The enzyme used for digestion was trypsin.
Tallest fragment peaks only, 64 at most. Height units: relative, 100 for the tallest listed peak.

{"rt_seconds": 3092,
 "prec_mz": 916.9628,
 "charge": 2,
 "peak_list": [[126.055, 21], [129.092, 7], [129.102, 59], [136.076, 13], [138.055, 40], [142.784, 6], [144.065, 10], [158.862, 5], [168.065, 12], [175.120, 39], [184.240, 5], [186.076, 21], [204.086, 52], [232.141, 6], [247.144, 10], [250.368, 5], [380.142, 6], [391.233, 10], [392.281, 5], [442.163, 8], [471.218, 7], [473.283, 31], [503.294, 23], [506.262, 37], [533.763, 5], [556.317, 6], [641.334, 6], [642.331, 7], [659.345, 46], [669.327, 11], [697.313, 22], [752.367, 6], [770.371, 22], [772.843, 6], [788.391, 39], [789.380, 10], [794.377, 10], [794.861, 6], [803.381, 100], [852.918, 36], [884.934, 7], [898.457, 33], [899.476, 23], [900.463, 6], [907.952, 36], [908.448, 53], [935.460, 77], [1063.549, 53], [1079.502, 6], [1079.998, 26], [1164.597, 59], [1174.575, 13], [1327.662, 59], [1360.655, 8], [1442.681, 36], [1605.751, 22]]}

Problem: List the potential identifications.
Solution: KVYDYTKFEGEGAAVR [99%]

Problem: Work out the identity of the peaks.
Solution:
mz,ion
136.076,imm(Y)
175.120,y1+
380.142,internal DYT
391.233,b3+
442.163,internal YDY
473.283,y5+
506.262,b4+
641.334,y7-H2O+
659.345,y7+
669.327,b5+
752.367,b6-H2O+
770.371,b6+
788.391,y8+
794.377,y14-H2O++
794.861,y14-NH3++
803.381,y14++
852.918,y15++
898.457,b7+
907.952,parent-H2O++
908.448,parent-NH3++
935.460,y9+
1063.549,y10+
1164.597,y11+
1174.575,b9+
1327.662,y12+
1360.655,b11+
1442.681,y13+
1605.751,y14+

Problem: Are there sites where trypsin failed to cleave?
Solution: The chain stayed uncut after K1 and K7, which makes 2.

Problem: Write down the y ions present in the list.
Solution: y1, y5, y7, y8, y9, y10, y11, y12, y13, y14 and y15.